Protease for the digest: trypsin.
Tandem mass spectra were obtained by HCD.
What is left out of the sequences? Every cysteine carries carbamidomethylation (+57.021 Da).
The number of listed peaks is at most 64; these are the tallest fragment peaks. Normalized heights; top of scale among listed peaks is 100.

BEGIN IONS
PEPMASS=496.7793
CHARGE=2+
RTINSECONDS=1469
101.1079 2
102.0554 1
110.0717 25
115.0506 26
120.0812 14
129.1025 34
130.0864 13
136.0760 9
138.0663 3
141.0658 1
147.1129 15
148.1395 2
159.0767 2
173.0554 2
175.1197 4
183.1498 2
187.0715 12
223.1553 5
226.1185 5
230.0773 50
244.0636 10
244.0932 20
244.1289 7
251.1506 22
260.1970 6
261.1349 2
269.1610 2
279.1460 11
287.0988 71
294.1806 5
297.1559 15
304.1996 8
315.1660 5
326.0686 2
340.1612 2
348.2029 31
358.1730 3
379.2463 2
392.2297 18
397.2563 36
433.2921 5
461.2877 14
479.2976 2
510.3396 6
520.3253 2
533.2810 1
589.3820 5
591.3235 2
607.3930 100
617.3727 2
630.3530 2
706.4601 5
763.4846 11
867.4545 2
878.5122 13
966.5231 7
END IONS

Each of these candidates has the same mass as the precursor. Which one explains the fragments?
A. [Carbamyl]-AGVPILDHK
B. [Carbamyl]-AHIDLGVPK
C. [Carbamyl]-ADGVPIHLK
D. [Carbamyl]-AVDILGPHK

C fits best.

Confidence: 90%
Marked peaks:
101.1079  Imm-K
110.0717  Imm-H
115.0506  b1
129.1025  y1-H2O
130.0864  y1-NH3
147.1129  y1
173.0554  internal DG
223.1553  internal IH-CO
230.0773  b2
251.1506  internal IH
260.1970  y2
287.0988  b3
304.1996  y5++
348.2029  internal PIH
379.2463  y3-H2O
397.2563  y3
461.2877  internal PIHL
510.3396  y4
607.3930  y5
706.4601  y6
763.4846  y7
878.5122  y8